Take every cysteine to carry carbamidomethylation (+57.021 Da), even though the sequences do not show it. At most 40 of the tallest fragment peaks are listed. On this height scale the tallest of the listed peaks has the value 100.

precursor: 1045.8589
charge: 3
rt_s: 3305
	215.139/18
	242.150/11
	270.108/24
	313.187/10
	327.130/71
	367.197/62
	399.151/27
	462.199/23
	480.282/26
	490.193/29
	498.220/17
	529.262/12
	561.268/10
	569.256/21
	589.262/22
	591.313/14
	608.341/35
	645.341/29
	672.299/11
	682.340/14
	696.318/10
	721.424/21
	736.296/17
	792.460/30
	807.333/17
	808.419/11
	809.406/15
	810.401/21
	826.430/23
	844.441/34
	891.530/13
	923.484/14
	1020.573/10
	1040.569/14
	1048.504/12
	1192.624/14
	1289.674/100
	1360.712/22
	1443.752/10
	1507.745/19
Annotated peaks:
- 1289.674: y12
- 327.130: internal PND
- 367.197: y3
- 608.341: y5
- 844.441: b8
- 792.460: y7
- 490.193: internal PNDY
- 645.341: y12²⁺
- 399.151: internal PGDE
- 480.282: y4
- 270.108: internal PGD
- 826.430: b8-H2O
- 589.262: internal PNDYV
- 1360.712: y13
- 569.256: internal PGDEVA
- 721.424: y6
- 1507.745: y14
- 215.139: b2
- 498.220: internal PGDEV
- 736.296: internal PNDYVM[Oxidation]
- 1192.624: y11
- 591.313: y5-NH3
- 1040.569: b10
- 923.484: b9-H2O
- 891.530: y8
- 1048.504: y19²⁺
- 242.150: internal IQ
- 313.187: internal AIQ
- 1020.573: y9
- 1443.752: y14-CH4SO
Best hit: TLTSVDNLPVPNDYVM[Oxidation]APGDEVAIQIYGK 99%
Modified residues: oxidation on M16 | Molecular formula: C139H219N33O47S | Precursor error: +2.1 ppm | Share of listed intensity explained: 84% | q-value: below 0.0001 | Protein match: Periplasmic protein involved in polysaccharide export (VSAL_I0277, B6EPI2) | Measured neutral mass: 3134.555 Da | Residues the ladder does not order: T1-L2, T3-L8, P9-V10, P11-V15, G19-D20, Y27-K29

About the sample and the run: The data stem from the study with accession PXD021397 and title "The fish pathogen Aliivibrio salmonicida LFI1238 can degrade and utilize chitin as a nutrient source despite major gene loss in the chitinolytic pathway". Sample origin: Aliivibrio salmonicida LFI1238. The peptides come from proteins digested with trypsin. The fragmentation method was HCD, and the measurements were made on Q Exactive.